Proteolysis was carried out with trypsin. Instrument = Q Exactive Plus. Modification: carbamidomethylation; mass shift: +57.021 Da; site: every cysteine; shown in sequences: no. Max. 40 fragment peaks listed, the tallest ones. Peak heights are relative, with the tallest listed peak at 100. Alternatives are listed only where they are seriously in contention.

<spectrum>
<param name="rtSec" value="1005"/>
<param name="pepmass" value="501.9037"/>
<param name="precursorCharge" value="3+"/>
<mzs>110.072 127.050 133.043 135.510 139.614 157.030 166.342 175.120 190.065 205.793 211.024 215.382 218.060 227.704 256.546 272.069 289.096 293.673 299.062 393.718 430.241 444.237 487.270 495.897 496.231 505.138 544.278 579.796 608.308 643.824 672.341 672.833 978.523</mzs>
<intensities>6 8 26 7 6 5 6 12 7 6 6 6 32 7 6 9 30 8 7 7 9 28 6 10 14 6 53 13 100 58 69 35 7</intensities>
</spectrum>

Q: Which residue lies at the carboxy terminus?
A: Arginine, written R.

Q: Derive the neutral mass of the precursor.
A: Evaluating 3 × (m/z − 1.00728) gives 1502.689 Da.

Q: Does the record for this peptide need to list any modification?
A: Negative.

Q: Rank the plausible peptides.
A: CGAGAAETAERPSAR [near certain, 99%]

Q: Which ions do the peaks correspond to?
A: 133.04 is a1 | 175.12 is y1 | 190.07 is a2 | 218.06 is b2 | 289.10 is b3 | 293.67 is y5++ | 393.72 is y7++ | 430.24 is y4 | 444.24 is y8++ | 495.90 is prec-H2O+++ | 496.23 is prec-NH3+++ | 544.28 is y10++ | 579.80 is y11++ | 608.31 is y12++ | 643.82 is y13++ | 672.34 is y14++

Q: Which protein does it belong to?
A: Uncharacterized protein (TGGT1_271360, S7V3T8), residues 82 to 96.

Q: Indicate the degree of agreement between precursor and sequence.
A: -0.2 ppm, based on a calculated m/z of 501.9038.

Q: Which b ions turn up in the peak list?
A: b2 and b3.